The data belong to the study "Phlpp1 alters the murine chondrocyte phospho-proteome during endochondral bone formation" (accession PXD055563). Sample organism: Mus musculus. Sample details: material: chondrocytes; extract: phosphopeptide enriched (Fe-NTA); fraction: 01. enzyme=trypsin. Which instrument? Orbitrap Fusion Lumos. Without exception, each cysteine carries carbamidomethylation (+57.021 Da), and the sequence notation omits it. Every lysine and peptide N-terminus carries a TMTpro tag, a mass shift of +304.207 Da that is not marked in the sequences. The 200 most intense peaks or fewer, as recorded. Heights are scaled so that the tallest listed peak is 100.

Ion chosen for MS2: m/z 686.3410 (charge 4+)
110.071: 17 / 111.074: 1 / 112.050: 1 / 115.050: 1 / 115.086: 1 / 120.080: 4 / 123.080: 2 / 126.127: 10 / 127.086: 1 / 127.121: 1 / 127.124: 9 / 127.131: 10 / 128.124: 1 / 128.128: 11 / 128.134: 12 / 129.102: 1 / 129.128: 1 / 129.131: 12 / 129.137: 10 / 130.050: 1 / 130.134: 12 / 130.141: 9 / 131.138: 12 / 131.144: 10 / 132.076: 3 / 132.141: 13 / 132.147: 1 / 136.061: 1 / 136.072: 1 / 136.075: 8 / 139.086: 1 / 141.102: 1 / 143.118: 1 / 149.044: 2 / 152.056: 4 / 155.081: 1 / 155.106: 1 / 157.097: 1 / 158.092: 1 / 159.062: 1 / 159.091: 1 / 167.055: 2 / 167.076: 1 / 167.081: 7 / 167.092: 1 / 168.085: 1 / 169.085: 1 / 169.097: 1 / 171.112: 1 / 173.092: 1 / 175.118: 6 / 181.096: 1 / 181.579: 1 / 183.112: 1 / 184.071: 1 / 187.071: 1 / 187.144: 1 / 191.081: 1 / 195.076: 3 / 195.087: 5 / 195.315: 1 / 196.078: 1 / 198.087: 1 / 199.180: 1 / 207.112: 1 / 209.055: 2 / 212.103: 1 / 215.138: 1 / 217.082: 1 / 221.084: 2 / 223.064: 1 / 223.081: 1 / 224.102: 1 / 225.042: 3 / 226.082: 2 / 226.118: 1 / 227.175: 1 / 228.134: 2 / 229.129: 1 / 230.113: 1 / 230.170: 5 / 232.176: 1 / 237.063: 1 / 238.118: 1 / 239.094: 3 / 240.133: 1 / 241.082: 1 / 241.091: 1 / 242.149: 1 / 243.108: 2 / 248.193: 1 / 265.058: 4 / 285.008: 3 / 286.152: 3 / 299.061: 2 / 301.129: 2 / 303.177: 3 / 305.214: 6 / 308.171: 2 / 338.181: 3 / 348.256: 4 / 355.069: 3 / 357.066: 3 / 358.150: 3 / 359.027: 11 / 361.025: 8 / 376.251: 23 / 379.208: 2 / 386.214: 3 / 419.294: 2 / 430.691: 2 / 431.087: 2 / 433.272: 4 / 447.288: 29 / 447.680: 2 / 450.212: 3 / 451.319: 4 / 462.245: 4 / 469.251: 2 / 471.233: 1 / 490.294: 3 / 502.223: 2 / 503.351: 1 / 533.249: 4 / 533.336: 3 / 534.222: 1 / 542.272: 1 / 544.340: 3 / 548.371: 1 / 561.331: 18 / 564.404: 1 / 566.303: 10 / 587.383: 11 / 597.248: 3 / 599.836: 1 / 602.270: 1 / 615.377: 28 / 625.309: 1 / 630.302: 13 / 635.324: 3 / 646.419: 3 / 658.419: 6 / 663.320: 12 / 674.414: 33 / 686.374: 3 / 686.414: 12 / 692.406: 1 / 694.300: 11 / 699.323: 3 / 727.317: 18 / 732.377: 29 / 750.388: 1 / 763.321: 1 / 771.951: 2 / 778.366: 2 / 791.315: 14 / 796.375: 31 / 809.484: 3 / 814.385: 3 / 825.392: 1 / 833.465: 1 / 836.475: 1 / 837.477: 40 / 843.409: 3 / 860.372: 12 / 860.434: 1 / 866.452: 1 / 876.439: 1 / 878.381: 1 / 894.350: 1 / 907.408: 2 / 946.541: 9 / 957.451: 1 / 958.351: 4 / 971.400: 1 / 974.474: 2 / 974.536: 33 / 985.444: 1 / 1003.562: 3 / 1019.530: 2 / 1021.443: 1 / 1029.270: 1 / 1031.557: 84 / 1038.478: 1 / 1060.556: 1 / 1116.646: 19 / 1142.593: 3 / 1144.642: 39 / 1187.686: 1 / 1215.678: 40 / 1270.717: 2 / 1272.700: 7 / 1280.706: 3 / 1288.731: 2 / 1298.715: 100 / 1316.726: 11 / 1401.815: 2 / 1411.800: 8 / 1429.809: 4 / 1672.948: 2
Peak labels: 110.071 -> imm. H, 111.074 -> imm. H M+1, 126.127 -> reporter ion, 127.121 -> reporter ion, 127.124 -> reporter ion, 127.131 -> reporter ion, 128.124 -> reporter ion, 128.128 -> reporter ion, 128.134 -> reporter ion, 129.128 -> reporter ion, 129.131 -> reporter ion, 129.137 -> reporter ion, 130.134 -> reporter ion, 130.141 -> reporter ion, 131.138 -> reporter ion, 131.144 -> reporter ion, 132.141 -> reporter ion, 132.147 -> reporter ion, 136.075 -> imm. Y, 143.118 -> int(GL-CO), 155.081 -> int(AT-H2O), 158.092 -> y1-NH3, 167.092 -> int(HG-CO), 171.112 -> int(GL), 173.092 -> int(AT), 175.118 -> y1, 187.144 -> int(TL-CO), 195.087 -> int(HG), 199.180 -> int(LL-CO), 215.138 -> int(TL), 226.118 -> int(QP), 227.175 -> int(LL), 228.134 -> int(LN), 237.063 -> int(PS[Phospho]-CO), 242.149 -> int(GAI), 243.108 -> int(NQ), 265.058 -> int(PS[Phospho]), 286.152 -> y2-NH3, 301.129 -> int(YH), 303.177 -> y2, 305.214 -> whole tag, 308.171 -> int(HGL), 358.150 -> int(YHG), 379.208 -> int(HGLA), 386.214 -> y3-CH4SO, 430.691 -> y7-H3PO4 2+, 433.272 -> b1, 450.212 -> y3, 471.233 -> int(IYHG), 490.294 -> b2, 533.249 -> y4-CH4SO, 533.336 -> a3, 561.331 -> b3, 597.248 -> y4, 630.302 -> y5-CH4SO, 646.419 -> a4, 674.414 -> b4, 694.300 -> y5, 763.321 -> y6-H3PO4, 771.951 -> b12 2+, 809.484 -> a5, 837.477 -> b5, 860.372 -> y7-H3PO4, 894.350 -> y7-CH4SO, 946.541 -> a6, 958.351 -> y7, 974.536 -> b6, 1003.562 -> a7, 1031.557 -> b7, 1116.646 -> a8, 1144.642 -> b8, 1187.686 -> a9, 1215.678 -> b9, 1288.731 -> a10, 1298.715 -> b10-H2O, 1316.726 -> b10, 1401.815 -> a11, 1411.800 -> b11-H2O, 1429.809 -> b11
Suggested sequence: QGAIYHGLATLLNQPS[Phospho]PM[Oxidation]M[Oxidation]QR
Estimated confidence: secure
Modified residues: phosphorylation on S16, oxidation on M18 and oxidation on M19
Elemental formula: C109[13C]7H190N31[15N]2O37PS2
Calculated mass: 2741.3355 Da
Mass error: -0.2 ppm
Intensity explained: 63%
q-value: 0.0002
Protein: Afadin (Afdn, Q9QZQ1)
Position in protein: 1092-1112